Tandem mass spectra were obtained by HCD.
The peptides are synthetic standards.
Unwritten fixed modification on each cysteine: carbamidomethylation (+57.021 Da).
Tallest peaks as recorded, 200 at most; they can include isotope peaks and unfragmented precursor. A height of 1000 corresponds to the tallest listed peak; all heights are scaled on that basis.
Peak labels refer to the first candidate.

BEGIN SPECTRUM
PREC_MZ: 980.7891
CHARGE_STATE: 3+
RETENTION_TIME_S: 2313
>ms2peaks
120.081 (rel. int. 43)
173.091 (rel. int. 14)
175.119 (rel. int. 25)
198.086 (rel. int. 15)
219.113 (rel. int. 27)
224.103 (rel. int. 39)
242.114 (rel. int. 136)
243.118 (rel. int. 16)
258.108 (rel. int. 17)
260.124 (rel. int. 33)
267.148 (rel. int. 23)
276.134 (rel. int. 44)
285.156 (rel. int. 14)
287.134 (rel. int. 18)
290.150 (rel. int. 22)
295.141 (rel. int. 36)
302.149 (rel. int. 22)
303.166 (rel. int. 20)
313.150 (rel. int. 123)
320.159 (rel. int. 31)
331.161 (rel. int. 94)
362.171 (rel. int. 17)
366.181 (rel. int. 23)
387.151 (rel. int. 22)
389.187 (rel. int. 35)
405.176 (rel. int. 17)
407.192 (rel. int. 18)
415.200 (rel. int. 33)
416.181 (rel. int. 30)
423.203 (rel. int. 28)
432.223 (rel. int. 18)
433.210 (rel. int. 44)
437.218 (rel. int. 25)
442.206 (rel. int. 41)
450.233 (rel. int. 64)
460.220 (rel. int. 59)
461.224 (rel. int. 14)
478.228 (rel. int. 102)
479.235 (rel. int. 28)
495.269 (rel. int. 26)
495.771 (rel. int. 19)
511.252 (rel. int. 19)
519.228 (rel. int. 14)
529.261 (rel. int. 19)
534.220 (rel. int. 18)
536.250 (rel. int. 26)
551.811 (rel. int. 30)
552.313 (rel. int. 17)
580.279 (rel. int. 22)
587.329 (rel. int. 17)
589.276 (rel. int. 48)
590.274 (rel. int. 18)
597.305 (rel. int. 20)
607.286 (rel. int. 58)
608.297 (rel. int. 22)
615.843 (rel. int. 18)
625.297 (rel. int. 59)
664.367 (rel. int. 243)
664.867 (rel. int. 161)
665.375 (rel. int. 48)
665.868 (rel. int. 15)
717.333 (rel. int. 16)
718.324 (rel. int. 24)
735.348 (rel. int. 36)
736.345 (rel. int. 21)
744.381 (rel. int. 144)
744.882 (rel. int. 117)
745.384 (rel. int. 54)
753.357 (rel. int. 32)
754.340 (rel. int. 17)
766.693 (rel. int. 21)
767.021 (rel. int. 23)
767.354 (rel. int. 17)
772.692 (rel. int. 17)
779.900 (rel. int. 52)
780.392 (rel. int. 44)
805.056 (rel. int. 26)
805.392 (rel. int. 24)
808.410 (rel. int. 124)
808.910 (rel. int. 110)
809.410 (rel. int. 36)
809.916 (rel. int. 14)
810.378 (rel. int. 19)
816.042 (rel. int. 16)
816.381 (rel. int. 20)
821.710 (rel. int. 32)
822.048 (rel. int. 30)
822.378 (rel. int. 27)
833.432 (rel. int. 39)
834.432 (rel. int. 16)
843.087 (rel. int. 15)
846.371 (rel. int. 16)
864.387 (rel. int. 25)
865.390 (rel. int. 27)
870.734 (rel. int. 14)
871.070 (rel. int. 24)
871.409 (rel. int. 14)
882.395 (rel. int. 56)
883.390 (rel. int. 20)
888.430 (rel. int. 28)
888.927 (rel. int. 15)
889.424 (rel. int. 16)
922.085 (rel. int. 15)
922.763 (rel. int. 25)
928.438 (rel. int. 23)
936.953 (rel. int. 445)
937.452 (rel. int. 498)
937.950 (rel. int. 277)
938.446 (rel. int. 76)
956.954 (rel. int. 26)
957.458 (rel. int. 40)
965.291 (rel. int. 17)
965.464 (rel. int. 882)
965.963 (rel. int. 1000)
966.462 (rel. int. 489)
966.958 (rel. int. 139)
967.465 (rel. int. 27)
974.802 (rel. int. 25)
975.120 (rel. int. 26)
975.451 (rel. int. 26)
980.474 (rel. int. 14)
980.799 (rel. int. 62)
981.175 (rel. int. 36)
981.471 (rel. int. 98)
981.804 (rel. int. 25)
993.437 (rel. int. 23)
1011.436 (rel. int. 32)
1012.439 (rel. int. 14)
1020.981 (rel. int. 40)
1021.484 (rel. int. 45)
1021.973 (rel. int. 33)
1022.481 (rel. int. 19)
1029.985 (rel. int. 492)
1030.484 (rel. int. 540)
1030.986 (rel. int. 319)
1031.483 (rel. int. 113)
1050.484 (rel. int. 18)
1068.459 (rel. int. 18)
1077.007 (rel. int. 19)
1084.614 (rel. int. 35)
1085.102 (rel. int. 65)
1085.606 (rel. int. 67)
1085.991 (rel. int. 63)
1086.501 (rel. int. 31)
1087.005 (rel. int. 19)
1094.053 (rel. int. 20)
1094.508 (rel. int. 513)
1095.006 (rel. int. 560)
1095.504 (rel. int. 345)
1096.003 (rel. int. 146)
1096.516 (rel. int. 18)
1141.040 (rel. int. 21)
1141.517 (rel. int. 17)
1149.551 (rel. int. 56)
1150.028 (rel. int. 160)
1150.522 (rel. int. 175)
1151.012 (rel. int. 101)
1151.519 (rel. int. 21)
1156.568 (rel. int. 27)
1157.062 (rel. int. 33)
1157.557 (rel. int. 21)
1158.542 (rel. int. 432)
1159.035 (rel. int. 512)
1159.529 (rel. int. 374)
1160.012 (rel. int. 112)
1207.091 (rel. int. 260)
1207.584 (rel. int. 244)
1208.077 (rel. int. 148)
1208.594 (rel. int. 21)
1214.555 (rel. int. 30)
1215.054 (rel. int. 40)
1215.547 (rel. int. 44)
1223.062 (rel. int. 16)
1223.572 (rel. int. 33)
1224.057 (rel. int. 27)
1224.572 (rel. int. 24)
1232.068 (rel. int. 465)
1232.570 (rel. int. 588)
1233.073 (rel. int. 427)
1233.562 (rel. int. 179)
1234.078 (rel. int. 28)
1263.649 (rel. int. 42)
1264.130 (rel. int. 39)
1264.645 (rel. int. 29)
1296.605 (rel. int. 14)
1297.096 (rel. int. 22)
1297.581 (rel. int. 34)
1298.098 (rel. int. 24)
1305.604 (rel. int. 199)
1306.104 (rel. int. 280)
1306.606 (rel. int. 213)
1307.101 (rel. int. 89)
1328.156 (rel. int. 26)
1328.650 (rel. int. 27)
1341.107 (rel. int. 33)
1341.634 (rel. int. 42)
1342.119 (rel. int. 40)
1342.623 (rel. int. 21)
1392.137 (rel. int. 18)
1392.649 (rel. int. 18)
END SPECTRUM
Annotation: 175.119 y1, 833.432 y8, 495.269 y9++, 551.811 y10++, 587.329 y11++, 615.843 y12++, 664.367 y13++, 744.381 y14++, 779.900 y15++, 808.410 y16++, 888.430 y17++, 936.953 y18++, 965.464 y19++, 1029.985 y20++, 1094.508 y21++, 1158.542 y22++, 1232.068 y23++, 1305.604 y24++, 1341.107 y25++, 260.124 b3, 331.161 b4, 478.228 b5, 625.297 b6, 753.357 b7, 882.395 b8, 1011.436 b9, 1068.459 b10, 1084.614 y10-H2O, 928.438 y18-NH3++, 956.954 y19-NH3++, 1020.981 y20-H2O++, 1085.991 y21-NH3++, 1150.028 y22-NH3++, 1223.062 y23-H2O++, 1223.572 y23-NH3++, 1296.605 y24-H2O++, 242.114 b3-H2O, 313.150 b4-H2O, 460.220 b5-H2O, 607.286 b6-H2O, 735.348 b7-H2O, 864.387 b8-H2O, 993.437 b9-H2O, 303.166 a4, 450.233 a5, 597.305 a6, 975.120 precursor-NH3+++, 173.091 int. TA, 219.113 int. AF, 258.108 int. QE, 276.134 int. FQ, 287.134 int. AGAS, 302.149 int. TAF-H2O, 320.159 int. TAF, 366.181 int. AFF, 387.151 int. QEE, 405.176 int. FQE, 407.192 int. STAF, 423.203 int. FFQ, 534.220 int. FQEE, 120.081 immonium F, 243.118 b3-H2O 13C, 461.224 b5-H2O 13C, 479.235 b5 13C, 495.771 y9++ 13C, 552.313 y10++ 13C, 664.867 y13++ 13C, 736.345 b7-H2O 13C, 744.882 y14++ 13C, 745.384 y14++ 13C2, 808.910 y16++ 13C, 809.410 y16++ 13C2, 809.916 y16++ 13C3, 834.432 y8 13C, 865.390 b8-H2O 13C, 888.927 y17++ 13C, 889.424 y17++ 13C2, 937.452 y18++ 13C, 937.950 y18++ 13C2, 938.446 y18++ 13C3, 957.458 y19-NH3++ 13C, 965.963 y19++ 13C, 966.462 y19++ 13C2, 966.958 y19++ 13C3, 975.451 precursor-NH3+++ 13C, 1012.439 b9 13C, 1021.484 y20-H2O++ 13C, 1030.484 y20++ 13C, 1030.986 y20++ 13C2, 1031.483 y20++ 13C3, 1086.501 y21-NH3++ 13C, 1087.005 y21-NH3++ 13C2, 1095.006 y21++ 13C, 1095.504 y21++ 13C2, 1096.003 y21++ 13C3, 1150.522 y22-NH3++ 13C, 1159.035 y22++ 13C, 1159.529 y22++ 13C2, 1232.570 y23++ 13C, 1233.073 y23++ 13C2, 1297.096 y24-H2O++ 13C, 1306.104 y24++ 13C, 1306.606 y24++ 13C2, 1307.101 y24++ 13C3
Interpretation: ASTAFFQEEGPCGACPGALRPQAGASFR (99%)
Precursor error: +0.4 ppm
Matched intensity: 80%
Bond coverage: 19 of 27
Observed mass: 2939.345 Da